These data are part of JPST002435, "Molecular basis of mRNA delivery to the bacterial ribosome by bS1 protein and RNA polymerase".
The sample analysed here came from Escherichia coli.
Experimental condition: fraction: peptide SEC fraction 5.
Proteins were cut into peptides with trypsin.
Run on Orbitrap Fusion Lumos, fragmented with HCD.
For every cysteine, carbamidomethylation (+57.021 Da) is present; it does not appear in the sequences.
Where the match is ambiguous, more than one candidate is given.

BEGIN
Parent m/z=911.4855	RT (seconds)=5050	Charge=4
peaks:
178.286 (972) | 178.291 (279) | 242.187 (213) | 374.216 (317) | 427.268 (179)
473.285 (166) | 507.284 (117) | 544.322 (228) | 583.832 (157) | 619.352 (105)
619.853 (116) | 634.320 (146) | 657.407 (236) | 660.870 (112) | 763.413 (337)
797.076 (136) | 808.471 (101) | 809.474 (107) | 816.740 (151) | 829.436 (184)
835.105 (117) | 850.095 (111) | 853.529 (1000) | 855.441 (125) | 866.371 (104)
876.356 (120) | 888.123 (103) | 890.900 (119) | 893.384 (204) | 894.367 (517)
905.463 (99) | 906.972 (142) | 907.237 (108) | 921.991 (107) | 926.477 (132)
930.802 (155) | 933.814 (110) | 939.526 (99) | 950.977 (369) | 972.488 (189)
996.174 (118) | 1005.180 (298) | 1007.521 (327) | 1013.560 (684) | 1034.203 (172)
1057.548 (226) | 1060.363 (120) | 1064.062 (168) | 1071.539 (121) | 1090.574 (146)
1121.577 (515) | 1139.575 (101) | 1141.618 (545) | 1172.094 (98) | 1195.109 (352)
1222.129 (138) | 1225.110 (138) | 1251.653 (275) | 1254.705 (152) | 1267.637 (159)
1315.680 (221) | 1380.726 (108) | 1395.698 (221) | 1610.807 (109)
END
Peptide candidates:
1. RDGKLPSDLAIATFGDNELLDFLQCPVLAVAQR (prob. 0.90)
Modifications: only the fixed ones | Chemical formula: C161H260N44O50S | Calculated monoisotopic mass: 3641.8876 Da | Share of listed intensity explained: 60% | Bond coverage: 15 of 32 | Source protein: Catabolite repressor/activator (cra, P0ACP3) | Protein positions: 260-292 | Species: Escherichia coli
Annotation: 242.19 internal KL, 374.22 y(3), 427.27 y(8)++, 473.29 y(4), 507.28 y(9)++, 544.32 y(5), 583.83 b(11)++, 619.35 b(12)++, 619.85 b(12)++ isotope, 634.32 b(18)+++, 657.41 y(6), 660.87 b(13)-H2O++, 763.41 b(15)-NH3++, 797.08 b(22)+++, 829.44 b(16)++, 853.53 y(8), 906.97 precursor-H2O++++, 930.80 b(25)+++, 950.98 b(18)++, 996.17 b(27)+++, 1007.52 b(19)++, 1013.56 y(9), 1057.55 b(29)+++, 1064.06 b(20)++, 1090.57 b(30)+++, 1121.58 b(21)++, 1141.62 y(10), 1195.11 b(22)++, 1251.65 b(23)++, 1254.71 y(11), 1315.68 b(24)++, 1395.70 b(25)++